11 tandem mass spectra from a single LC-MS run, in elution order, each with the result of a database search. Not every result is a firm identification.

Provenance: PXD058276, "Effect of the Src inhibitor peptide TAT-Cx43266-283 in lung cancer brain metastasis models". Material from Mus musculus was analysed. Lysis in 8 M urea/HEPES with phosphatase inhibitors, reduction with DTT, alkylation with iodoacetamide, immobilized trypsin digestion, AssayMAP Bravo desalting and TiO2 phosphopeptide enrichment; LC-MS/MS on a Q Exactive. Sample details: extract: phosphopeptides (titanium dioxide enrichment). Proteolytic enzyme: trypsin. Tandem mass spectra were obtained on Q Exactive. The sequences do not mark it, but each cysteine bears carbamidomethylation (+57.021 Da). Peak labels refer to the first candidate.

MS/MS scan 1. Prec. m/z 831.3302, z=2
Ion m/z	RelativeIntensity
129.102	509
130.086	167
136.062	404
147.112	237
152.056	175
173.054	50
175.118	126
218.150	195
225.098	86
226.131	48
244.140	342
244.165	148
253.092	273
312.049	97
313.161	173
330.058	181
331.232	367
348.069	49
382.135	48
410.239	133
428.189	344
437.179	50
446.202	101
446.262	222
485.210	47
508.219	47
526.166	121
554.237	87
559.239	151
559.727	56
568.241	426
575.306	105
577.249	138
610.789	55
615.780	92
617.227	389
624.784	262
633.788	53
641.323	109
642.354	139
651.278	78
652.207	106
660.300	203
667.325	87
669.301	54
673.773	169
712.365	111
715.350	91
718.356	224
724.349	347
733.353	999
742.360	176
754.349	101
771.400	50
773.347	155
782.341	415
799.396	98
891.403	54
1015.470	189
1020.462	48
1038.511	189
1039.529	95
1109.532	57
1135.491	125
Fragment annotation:
- 129.102: y1-H2O
- 130.086: y1-NH3
- 147.112: y1
- 218.150: y2
- 226.131: b2-H2O
- 244.140: b2
- 313.161: b3-H3PO4
- 331.232: y3
- 382.135: int HED
- 428.189: b4-H3PO4
- 446.262: y4
- 485.210: b5-H3PO4
- 526.166: b4
- 575.306: y5
- 617.227: b11-H3PO4^2+
- 652.207: b6-H3PO4
- 673.773: b12-H3PO4^2+
- 712.365: y6
- 782.341: prec-H3PO4^2+
- 799.396: y7
- 1038.511: y10-H3PO4
Top candidate: RSS[+79.9663]DGS[+79.9663]LSHEDLAK (0.75) / RS[+79.9663]SDGS[+79.9663]LSHEDLAK (0.20)

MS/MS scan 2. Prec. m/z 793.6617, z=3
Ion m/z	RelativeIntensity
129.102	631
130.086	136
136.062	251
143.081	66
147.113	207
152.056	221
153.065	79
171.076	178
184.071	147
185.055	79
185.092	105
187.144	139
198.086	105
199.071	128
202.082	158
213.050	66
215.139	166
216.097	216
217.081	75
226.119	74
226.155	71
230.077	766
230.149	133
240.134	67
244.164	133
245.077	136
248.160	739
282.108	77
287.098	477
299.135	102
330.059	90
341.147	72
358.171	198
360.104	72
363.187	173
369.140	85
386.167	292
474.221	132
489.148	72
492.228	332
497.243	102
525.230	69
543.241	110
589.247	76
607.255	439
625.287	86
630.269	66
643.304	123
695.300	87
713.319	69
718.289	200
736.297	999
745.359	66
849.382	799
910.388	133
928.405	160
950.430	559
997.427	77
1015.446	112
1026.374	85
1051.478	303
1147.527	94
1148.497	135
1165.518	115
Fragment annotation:
- 129.102: y1-H2O
- 130.086: y1-NH3
- 147.113: y1
- 187.144: int TI-CO
- 198.086: int TN-H2O
- 199.071: int SE-H2O
- 202.082: a2
- 213.050: b2-NH3
- 215.139: int TI
- 216.097: int TN
- 217.081: int SE
- 230.077: b2
- 230.149: y2-H2O
- 245.077: int ED
- 248.160: y2
- 287.098: b3
- 358.171: a4
- 360.104: int DED
- 363.187: y3
- 369.140: b4-NH3
- 386.167: b4
- 474.221: y4-H2O
- 489.148: int EDED
- 492.228: y4
- 589.247: y5-H2O
- 607.255: y5
- 625.287: b6-H2O
- 643.304: b6
- 718.289: y6-H2O
- 736.297: y6
- 849.382: y7
- 928.405: b9-H3PO4
- 950.430: y8
- 1026.374: b9
- 1051.478: y9
- 1148.497: y10-NH3
- 1165.518: y10
Top candidate: NDGVKES[+79.9663]SESTNTTIEDEDTK (0.55) / NDGVKESS[+79.9663]ESTNTTIEDEDTK (0.40)

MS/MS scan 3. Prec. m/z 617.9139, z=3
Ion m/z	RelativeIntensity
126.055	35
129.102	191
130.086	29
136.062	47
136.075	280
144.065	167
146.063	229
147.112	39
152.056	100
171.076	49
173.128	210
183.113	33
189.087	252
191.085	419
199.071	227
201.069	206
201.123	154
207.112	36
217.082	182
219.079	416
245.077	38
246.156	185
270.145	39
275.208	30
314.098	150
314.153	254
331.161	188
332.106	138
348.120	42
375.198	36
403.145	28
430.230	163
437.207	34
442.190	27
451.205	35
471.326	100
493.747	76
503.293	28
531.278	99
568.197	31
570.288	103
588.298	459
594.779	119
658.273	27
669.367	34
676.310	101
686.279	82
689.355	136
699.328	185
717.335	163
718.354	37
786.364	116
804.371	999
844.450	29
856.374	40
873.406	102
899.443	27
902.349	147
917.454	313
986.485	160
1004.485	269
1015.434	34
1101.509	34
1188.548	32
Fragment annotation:
- 136.075: imm(Y)
- 189.087: a2
- 199.071: b2-H2O
- 217.082: b2
- 246.156: y2
- 314.098: b3-H2O
- 332.106: b3
- 375.198: y3
- 403.145: b4
- 437.207: y8-H3PO4^2+
- 493.747: y9-H3PO4^2+
- 503.293: y4
- 594.779: y11-H3PO4^2+
- 676.310: y12-H3PO4^2+
- 689.355: y6
- 786.364: y7-H2O
- 804.371: y7
- 873.406: y8-H3PO4
- 986.485: y9-H3PO4
- 1101.509: y10-H3PO4
- 1188.548: y11-H3PO4
Top candidate: DTDAYSDLS[+79.9663]DGEKEAR (0.99)

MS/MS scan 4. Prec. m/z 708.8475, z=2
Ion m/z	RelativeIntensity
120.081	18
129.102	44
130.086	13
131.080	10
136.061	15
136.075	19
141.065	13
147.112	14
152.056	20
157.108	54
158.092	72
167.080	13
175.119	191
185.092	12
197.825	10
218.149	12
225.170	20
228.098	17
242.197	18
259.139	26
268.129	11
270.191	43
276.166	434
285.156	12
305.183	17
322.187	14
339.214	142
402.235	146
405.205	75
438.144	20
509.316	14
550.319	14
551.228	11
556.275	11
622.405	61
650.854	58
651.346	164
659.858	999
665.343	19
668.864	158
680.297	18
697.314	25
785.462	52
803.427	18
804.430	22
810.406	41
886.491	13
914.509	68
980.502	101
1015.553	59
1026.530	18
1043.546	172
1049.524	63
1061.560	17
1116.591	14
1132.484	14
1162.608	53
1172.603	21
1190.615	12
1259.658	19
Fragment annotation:
- 136.075: imm(Y)
- 157.108: y1-H2O
- 158.092: y1-NH3
- 175.119: y1
- 242.197: a2
- 259.139: y2-NH3
- 270.191: b2
- 276.166: y2
- 339.214: b3-H3PO4
- 405.205: y3
- 509.316: b5-H3PO4
- 622.405: b6-H3PO4
- 659.858: prec-H3PO4^2+
- 680.297: y5-NH3
- 697.314: y5
- 785.462: b7-H3PO4
- 810.406: y6
- 914.509: b8-H3PO4
- 980.502: y8
- 1043.546: b9-H3PO4
- 1049.524: y9-H3PO4
- 1162.608: y10-H3PO4
Top candidate: RIS[+79.9663]GLIYEETR (0.99)

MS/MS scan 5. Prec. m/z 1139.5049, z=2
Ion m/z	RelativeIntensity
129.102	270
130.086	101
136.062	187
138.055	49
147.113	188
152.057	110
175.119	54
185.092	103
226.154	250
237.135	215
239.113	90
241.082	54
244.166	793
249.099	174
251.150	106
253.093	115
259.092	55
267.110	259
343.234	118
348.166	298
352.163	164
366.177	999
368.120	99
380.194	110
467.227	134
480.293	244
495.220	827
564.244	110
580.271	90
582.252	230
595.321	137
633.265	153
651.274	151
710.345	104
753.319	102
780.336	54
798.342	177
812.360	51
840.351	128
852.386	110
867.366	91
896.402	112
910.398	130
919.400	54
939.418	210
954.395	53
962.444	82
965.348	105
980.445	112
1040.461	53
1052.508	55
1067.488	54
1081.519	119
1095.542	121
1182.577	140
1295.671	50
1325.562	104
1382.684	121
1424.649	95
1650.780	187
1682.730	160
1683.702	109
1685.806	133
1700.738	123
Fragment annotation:
- 129.102: y1-H2O
- 130.086: y1-NH3
- 147.113: y1
- 226.154: y2-H2O
- 237.135: int HV
- 239.113: int HE-CO
- 244.166: y2
- 249.099: int HE-H2O
- 251.150: int LH
- 253.093: int DH
- 267.110: int HE
- 343.234: y3
- 348.166: b3-H2O
- 352.163: int DHV
- 366.177: b3
- 368.120: int DDH
- 380.194: int LHE
- 467.227: a4
- 480.293: y4
- 495.220: b4
- 564.244: b5-H2O
- 582.252: b5
- 595.321: y5
- 651.274: b6-H3PO4
- 710.345: y6
- 798.342: b7-H3PO4
- 919.400: b17-H3PO4^2+
- 965.348: b8-H2O
- 1095.542: y10
- 1182.577: y11
- 1295.671: y12
- 1382.684: y13
- 1683.702: b15
- 1685.806: y16-H3PO4
- 1700.738: b16-H3PO4
Top candidate: DLHESS[+79.9663]FSLSGSQIDDHVPK (0.90) / DLHESSFS[+79.9663]LSGSQIDDHVPK (0.05)

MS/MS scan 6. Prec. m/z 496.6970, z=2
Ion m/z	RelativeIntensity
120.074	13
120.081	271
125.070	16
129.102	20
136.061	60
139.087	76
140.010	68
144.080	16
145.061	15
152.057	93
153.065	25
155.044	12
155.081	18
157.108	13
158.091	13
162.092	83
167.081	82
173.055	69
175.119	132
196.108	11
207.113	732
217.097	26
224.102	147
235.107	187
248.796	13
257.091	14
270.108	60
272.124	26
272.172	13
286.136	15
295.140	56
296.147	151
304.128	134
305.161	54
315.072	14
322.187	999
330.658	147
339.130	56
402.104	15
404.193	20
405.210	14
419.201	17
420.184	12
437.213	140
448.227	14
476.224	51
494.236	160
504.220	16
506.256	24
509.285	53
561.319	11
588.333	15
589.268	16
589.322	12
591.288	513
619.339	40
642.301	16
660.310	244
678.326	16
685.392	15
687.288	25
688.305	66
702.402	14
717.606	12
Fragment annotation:
- 120.081: imm(F)
- 145.061: int GD-CO
- 155.081: int PG
- 157.108: y1-H2O
- 158.091: y1-NH3
- 173.055: int GD
- 175.119: y1
- 207.113: a2
- 217.097: b2-H2O
- 235.107: b2
- 270.108: int PGD
- 296.147: y5^2+
- 304.128: b3-H3PO4
- 305.161: y2-NH3
- 315.072: int FS[+79.9663]
- 322.187: y2
- 330.658: y6-H3PO4^2+
- 402.104: b3
- 404.193: y7-H3PO4^2+
- 419.201: y3-H2O
- 420.184: y3-NH3
- 437.213: y3
- 476.224: y4-H2O
- 494.236: y4
- 591.288: y5
- 660.310: y6-H3PO4
Top candidate: SFS[+79.9663]PGDFR (0.99)

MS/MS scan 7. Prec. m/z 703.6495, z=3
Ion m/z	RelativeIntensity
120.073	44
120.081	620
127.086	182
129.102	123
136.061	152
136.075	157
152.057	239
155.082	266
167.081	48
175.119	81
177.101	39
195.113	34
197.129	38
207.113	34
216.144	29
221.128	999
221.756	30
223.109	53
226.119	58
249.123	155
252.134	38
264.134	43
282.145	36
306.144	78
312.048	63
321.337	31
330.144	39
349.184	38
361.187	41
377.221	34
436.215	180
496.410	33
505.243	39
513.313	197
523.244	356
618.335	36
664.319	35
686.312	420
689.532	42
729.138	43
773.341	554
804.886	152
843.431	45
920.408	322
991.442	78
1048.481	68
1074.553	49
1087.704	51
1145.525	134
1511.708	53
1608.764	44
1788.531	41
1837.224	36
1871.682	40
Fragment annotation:
- 120.081: imm(F)
- 127.086: int GP-CO
- 136.075: imm(Y)
- 155.082: int GP
- 175.119: y1
- 195.113: int PP
- 221.128: a2
- 226.119: int PGA
- 249.123: b2
- 252.134: int GPP
- 264.134: int PPS-H2O
- 282.145: int PPS
- 306.144: b3
- 349.184: y3
- 436.215: y4
- 505.243: y5-H2O
- 523.244: y5
- 664.319: y13-H3PO4^2+
- 686.312: y6
- 773.341: y7
- 804.886: y16-H3PO4^2+
- 920.408: y8
- 991.442: y9
- 1048.481: y10
- 1145.525: y11
- 1511.708: y15-H3PO4
- 1608.764: y16-H3PO4
Top candidate: TFGPPPSLS[+79.9663]PGAFSYSSSSR (0.95)

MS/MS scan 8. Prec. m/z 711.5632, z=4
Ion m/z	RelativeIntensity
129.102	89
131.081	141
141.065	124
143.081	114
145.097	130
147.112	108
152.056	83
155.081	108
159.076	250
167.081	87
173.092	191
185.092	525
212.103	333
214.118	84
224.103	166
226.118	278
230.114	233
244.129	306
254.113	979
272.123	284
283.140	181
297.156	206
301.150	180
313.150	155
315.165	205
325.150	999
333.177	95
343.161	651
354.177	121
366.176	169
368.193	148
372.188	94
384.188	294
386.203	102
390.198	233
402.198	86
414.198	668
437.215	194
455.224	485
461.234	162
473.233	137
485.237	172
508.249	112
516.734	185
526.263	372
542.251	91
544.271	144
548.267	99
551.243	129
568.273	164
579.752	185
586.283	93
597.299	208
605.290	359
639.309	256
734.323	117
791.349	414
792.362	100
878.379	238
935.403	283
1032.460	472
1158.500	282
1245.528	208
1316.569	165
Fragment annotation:
- 129.102: y1-H2O
- 131.081: int AS-CO
- 141.065: int AS-H2O
- 143.081: int AA
- 145.097: int AT-CO
- 147.112: y1
- 155.081: int PG
- 159.076: int AS
- 167.081: b2-H2O
- 173.092: int AT
- 185.092: b2
- 212.103: int ASA-H2O
- 214.118: int AAA
- 230.114: int ASA
- 244.129: a3
- 254.113: b3-H2O
- 272.123: b3
- 301.150: int ASAA
- 315.165: y3-H2O
- 325.150: b4-H2O
- 333.177: y3
- 343.161: b4
- 372.188: y4-H2O
- 386.203: a5
- 390.198: y4
- 414.198: b5
- 461.234: y5
- 485.237: b6
- 516.734: y12^2+
- 548.267: y6
- 551.243: y13-H3PO4^2+
- 568.273: b7-H2O
- 579.752: y14-H3PO4^2+
- 586.283: b7
- 605.290: y7
- 639.309: b8-H2O
- 734.323: y8
- 791.349: y9
- 878.379: y10
- 935.403: y11
- 1032.460: y12
- 1158.500: y14-H3PO4
- 1245.528: y15-H3PO4
- 1316.569: y16-H3PO4
Top candidate: [+42.0106]-AASAAATAAASAATAASAASGS[+79.9663]PGSGEGSAGGEK (0.98)

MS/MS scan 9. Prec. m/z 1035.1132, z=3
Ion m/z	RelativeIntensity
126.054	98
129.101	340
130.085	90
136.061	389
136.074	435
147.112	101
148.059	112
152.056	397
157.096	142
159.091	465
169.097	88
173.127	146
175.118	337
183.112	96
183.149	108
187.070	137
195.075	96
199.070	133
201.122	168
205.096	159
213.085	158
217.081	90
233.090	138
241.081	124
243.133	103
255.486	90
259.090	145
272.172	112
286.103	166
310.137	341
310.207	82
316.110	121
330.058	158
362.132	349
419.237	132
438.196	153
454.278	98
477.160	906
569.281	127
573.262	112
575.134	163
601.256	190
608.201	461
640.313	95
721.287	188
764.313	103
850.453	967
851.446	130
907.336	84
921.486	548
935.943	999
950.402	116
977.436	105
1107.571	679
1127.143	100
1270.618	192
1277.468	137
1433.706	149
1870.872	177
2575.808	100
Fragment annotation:
- 136.074: imm(Y)
- 159.091: imm(W)
- 169.097: int AP
- 175.118: y1
- 187.070: int GE
- 213.085: int PD
- 233.090: b2-H3PO4
- 241.081: int EE-H2O
- 259.090: int EE
- 310.137: int PPD
- 316.110: int GEE
- 362.132: b3-H3PO4
- 438.196: int PPDQ
- 477.160: b4-H3PO4
- 569.281: y4
- 575.134: b4
- 601.256: int PPDQY
- 608.201: b5-H3PO4
- 640.313: y5
- 721.287: b6-H3PO4
- 850.453: y7
- 907.336: b8-H3PO4
- 921.486: y8
- 935.943: y15^2+
- 1107.571: y9
- 1270.618: y10
- 1433.706: y11
- 1870.872: y15
Top candidate: S[+79.9663]YEDMIGEEVPPDQYYWAPLAQHER (0.99)

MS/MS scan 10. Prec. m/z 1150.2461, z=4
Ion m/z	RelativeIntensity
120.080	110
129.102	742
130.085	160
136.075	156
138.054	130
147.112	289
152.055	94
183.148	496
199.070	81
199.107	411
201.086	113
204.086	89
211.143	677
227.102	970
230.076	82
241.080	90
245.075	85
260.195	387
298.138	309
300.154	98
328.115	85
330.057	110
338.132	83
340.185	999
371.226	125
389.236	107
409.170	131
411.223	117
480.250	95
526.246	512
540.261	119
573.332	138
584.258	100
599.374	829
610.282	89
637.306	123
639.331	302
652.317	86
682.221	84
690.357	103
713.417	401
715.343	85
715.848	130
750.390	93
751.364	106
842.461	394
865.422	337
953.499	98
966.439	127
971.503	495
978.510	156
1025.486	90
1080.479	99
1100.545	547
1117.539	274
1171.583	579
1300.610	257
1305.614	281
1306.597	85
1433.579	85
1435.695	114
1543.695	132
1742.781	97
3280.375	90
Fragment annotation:
- 129.102: y1-H2O
- 130.085: y1-NH3
- 147.112: y1
- 183.148: a2
- 199.107: int PE-CO
- 201.086: int EA
- 211.143: b2
- 227.102: int PE
- 230.076: int DN
- 245.075: int ED
- 260.195: y2
- 298.138: int PEA
- 300.154: int ALD
- 328.115: int PDD
- 340.185: b3
- 371.226: y3-H2O
- 389.236: y3
- 411.223: int PEAL
- 526.246: int PEALD
- 599.374: y5
- 637.306: b6
- 639.331: int PEALDL
- 713.417: y6
- 715.343: y12^2+
- 715.848: y12^2+ isotope
- 750.390: b7
- 842.461: y7
- 865.422: b8
- 953.499: y8-H2O
- 971.503: y8
- 978.510: b9
- 1100.545: y9
- 1171.583: y10
- 1300.610: y11
- 1305.614: b12
- 1543.695: y13
- 1742.781: y15-NH3
- 3280.375: b29-H2O
Top candidate: LPEPEALDLPDDLKLDS[+79.9663]EDKS[+79.9663]GGEDTDNEEAEEENPLEIK (0.60) / LPEPEALDLPDDLKLDSEDKS[+79.9663]GGEDT[+79.9663]DNEEAEEENPLEIK (0.20) / LPEPEALDLPDDLKLDS[+79.9663]EDKSGGEDT[+79.9663]DNEEAEEENPLEIK (0.10)

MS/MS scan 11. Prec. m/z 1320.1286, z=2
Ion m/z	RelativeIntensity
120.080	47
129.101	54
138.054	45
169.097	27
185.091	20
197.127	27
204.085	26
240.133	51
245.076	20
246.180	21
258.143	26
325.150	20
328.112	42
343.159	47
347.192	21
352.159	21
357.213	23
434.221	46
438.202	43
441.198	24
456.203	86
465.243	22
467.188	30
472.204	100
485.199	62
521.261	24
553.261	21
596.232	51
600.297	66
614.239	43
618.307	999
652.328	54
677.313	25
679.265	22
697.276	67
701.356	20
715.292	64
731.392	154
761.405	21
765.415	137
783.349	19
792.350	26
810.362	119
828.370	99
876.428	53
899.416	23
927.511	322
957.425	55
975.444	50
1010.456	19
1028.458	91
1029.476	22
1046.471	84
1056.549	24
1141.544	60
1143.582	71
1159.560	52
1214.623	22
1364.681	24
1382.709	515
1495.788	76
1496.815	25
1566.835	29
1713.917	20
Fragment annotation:
- 120.080: imm(F)
- 129.101: y1-H2O
- 169.097: int PA
- 185.091: int PS
- 197.127: int PV
- 240.133: int PAA
- 245.076: int DE
- 258.143: y2-H2O
- 343.159: int PSSA
- 347.192: y3
- 434.221: y4
- 456.203: int PAASE
- 472.204: int PSSAE
- 485.199: b6-H3PO4
- 521.261: y5
- 553.261: int PAASEP
- 600.297: y6-H2O
- 614.239: b7-H3PO4
- 618.307: y6
- 715.292: b8-H3PO4
- 731.392: y7
- 828.370: b9-H3PO4
- 927.511: y9
- 975.444: b10-H3PO4
- 1046.471: b11-H3PO4
- 1056.549: y10
- 1143.582: y11
- 1159.560: b12-H3PO4
- 1214.623: y12
- 1364.681: y14-H2O
- 1382.709: y14
- 1495.788: y15
- 1566.835: y16
- 1713.917: y17
Top candidate: GSGS[+79.9663]VDETLFALPAASEPVIPSSAEK (0.60) / GS[+79.9663]GSVDETLFALPAASEPVIPSSAEK (0.20) / GSGSVDET[+79.9663]LFALPAASEPVIPSSAEK (0.15)